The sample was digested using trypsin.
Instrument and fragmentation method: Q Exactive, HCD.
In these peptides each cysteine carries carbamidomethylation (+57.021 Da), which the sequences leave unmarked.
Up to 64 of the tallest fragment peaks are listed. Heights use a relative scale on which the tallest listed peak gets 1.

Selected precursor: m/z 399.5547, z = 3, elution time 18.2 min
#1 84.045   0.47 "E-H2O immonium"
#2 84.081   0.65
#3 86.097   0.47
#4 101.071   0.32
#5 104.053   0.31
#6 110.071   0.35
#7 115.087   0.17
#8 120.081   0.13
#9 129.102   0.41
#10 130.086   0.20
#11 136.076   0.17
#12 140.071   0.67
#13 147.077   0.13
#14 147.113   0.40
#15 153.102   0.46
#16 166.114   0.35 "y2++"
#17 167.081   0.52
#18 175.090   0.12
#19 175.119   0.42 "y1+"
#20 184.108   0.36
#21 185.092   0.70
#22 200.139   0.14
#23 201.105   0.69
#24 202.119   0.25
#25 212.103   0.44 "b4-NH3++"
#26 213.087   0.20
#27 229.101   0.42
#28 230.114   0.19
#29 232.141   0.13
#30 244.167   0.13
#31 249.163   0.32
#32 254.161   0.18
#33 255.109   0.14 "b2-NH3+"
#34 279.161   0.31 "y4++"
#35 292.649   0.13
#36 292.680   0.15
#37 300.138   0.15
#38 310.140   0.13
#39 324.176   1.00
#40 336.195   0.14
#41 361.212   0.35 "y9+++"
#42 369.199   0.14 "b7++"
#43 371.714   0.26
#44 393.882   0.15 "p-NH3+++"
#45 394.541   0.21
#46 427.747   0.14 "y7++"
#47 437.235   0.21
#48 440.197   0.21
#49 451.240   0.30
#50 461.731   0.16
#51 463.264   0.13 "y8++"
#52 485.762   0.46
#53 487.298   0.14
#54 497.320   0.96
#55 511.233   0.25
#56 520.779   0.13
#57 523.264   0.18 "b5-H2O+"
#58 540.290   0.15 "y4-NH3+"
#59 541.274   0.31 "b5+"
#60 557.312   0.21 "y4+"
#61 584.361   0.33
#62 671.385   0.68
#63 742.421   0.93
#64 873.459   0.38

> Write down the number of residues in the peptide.
10 residues.

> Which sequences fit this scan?
DRAPTVPERR
Est. probability: 99%